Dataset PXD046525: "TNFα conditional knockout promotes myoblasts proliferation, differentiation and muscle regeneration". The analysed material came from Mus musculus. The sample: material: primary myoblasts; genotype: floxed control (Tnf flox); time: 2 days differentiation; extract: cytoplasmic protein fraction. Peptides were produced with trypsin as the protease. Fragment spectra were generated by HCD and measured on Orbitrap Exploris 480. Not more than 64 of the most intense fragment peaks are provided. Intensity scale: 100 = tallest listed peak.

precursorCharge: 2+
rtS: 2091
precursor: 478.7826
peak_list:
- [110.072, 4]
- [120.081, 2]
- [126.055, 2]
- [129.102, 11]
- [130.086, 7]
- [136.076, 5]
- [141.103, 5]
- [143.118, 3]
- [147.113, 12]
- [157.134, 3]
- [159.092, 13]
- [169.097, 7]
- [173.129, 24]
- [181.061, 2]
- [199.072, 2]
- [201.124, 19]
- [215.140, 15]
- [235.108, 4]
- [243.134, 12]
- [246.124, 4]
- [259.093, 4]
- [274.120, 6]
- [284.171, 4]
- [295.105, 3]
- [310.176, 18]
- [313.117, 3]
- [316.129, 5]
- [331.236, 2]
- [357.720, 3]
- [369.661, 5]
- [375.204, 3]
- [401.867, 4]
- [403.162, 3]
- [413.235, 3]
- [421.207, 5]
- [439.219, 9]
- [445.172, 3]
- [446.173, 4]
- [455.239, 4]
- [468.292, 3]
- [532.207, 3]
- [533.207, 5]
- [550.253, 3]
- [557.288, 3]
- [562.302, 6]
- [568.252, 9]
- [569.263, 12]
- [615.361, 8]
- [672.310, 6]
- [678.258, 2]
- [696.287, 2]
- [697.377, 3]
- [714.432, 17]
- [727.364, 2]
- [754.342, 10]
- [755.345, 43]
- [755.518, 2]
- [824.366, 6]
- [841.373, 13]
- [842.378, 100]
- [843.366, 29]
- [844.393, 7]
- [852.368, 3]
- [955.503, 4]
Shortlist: {"LEVFHAIK": "99%"}
Precursor error: +1.6 ppm
Bond coverage: 6 of 7
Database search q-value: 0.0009
Protein match: Coatomer subunit beta (Copb1, Q9JIF7)
Residues: 443-450
Organism: Mus musculus
Precursor neutral mass: 955.551 Da
Residues the ladder does not order: L1-E2
Fragment matches: immonium H 110.07 | immonium F 120.08 | y1-H2O+ 129.10 | y1-NH3+ 130.09 | y1+ 147.11 | a2+ 215.14 | b2+ 243.13 | y3+ 331.24 | y6++ 357.72 | y7-H2O++ 413.24 | y4+ 468.29 | y5+ 615.36 | b6+ 697.38 | y6+ 714.43